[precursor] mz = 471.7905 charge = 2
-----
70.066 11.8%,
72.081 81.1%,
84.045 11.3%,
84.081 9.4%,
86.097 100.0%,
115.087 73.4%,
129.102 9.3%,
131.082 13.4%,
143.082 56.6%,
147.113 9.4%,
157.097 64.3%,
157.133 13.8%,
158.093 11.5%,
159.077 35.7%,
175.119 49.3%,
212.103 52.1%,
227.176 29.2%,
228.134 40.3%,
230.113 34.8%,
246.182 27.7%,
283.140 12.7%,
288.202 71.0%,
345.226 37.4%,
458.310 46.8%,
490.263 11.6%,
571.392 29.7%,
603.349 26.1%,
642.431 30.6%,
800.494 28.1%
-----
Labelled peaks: imm(L/I) (86.097), a2 (115.087), int(AS-CO) (131.082), b2 (143.082), y1-NH3 (158.093), int(AS) (159.077), y1 (175.119), b3-H2O (212.103), int(LI) (227.176), b3 (230.113), b4-H2O (283.140), y2 (288.202), y3 (345.226), y4 (458.310), y5 (571.392), y6 (642.431), y8 (800.494)
Shortlist:
* AASAALIGIR - 99%
Modifications: none
Molecular formula: C41H75N13O12
Matched intensity: 69%
Stretches of unproven order: none

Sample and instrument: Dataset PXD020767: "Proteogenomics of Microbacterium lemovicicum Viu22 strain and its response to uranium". Material from Microbacterium sp. LEw-1055 was analysed. Sample conditions: strain: Viu22. The protein sample was treated with trypsin for digestion. Instrument used: Q Exactive HF.